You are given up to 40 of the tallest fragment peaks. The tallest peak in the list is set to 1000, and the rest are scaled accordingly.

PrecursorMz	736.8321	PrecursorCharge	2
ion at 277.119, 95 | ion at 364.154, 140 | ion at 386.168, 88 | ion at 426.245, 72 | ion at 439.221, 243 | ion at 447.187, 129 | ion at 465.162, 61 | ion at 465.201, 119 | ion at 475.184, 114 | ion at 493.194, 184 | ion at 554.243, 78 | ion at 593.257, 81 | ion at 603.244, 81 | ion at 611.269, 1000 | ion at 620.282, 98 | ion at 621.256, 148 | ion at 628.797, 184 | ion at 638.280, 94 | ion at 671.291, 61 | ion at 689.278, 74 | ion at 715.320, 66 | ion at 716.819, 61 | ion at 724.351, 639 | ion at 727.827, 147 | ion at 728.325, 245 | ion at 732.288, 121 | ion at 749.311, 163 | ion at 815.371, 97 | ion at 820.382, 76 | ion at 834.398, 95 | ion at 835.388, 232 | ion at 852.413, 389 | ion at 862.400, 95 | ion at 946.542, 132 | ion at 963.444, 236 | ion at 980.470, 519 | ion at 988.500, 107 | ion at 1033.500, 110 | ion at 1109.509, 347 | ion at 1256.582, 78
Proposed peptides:
  TDFEQQLGDYEK, probability 99%
Calculated monoisotopic mass: 1471.6467 Da
Precursor mass error: +2.0 ppm
Explained intensity: 85%
Backbone bonds with an ion: 8 of 11
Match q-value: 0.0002
Measured neutral mass: 1471.650 Da
Order taken from the database: T1-D2, Y10-K12
Ions assigned: 277.119 = internal FE; 364.154 = b3; 386.168 = internal EQQ; 439.221 = y3; 465.162 = internal GDYE; 465.201 = a4; 475.184 = b4-H2O; 493.194 = b4; 554.243 = y4; 593.257 = y5-H2O; 603.244 = b5-H2O; 611.269 = y5; 620.282 = y10-NH3²⁺; 621.256 = b5; 628.797 = y10²⁺; 724.351 = y6; 727.827 = parent-H2O²⁺; 728.325 = parent-NH3²⁺; 732.288 = b6-NH3; 749.311 = b6; 834.398 = y7-H2O; 835.388 = y7-NH3; 852.413 = y7; 862.400 = b7; 963.444 = y8-NH3; 980.470 = y8; 1109.509 = y9; 1256.582 = y10

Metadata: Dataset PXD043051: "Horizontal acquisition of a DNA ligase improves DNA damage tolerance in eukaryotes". Species: Adineta vaga. Enzyme used for proteolysis: trypsin. MS/MS acquired on timsTOF Pro.